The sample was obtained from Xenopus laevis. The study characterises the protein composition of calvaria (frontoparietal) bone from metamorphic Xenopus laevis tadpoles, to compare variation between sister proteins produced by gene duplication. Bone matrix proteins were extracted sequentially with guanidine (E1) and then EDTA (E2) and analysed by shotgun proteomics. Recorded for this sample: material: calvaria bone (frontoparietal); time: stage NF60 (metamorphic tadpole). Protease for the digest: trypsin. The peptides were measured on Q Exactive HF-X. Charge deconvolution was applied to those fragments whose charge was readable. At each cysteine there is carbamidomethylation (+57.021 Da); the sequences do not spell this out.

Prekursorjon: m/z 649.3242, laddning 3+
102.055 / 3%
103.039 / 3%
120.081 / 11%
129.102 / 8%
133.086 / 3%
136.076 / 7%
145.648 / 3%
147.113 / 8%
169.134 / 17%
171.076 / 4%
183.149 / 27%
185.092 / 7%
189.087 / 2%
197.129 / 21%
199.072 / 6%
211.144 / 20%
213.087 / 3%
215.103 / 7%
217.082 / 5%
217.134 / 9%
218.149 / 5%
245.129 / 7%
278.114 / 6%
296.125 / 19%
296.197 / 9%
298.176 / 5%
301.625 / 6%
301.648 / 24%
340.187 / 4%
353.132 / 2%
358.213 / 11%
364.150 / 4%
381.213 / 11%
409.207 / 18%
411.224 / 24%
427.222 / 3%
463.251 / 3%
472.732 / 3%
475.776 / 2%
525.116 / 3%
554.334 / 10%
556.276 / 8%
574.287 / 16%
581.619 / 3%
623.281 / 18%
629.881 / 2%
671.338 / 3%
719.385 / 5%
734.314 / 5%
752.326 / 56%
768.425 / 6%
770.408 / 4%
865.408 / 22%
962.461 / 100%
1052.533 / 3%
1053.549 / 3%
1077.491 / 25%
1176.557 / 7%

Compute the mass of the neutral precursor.
That works out to 1944.951 Da: (m/z − 1.00728) × 3.

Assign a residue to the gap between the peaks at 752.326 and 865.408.
Delta = 113.082; match: leucine or isoleucine (L/I) (residue mass 113.084).

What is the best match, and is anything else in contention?
ESPLFPVVDPIECNTTK, secure

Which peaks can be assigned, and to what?
147.113,y1
463.251,y4
623.281,y5
752.326,y6
865.408,y7
962.461,y8
1077.491,y9
1176.557,y10
217.082,b2
427.222,b4
574.287,b5
671.338,b6
770.408,b7
129.102,y1-18
734.314,y6-18
472.732,y8-18^2+
199.072,b2-18
296.125,b3-18
409.207,b4-18
556.276,b5-18
102.055,a1
189.087,a2
169.134,int. PV-28
183.149,int. PL-28
185.092,int. SP
197.129,int. PV
211.144,int. PL
213.087,int. DP
215.103,int. VD
217.134,int. FP-28
245.129,int. FP
296.197,int. PVV
298.176,int. SPL
340.187,int. PIE
358.213,int. PLF
411.224,int. PVVD
554.334,int. PLFPV
120.081,immonium F

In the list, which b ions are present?
b2, b4, b5, b6 and b7.

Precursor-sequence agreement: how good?
+0.3 ppm, based on a calculated m/z of 649.3240.

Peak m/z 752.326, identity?
The ion y6 gives the peak at m/z 752.326; it corresponds to the last 6 residues (ECNTTK), charge 1+.

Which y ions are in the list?
y1, y4, y5, y6, y7, y8, y9 and y10.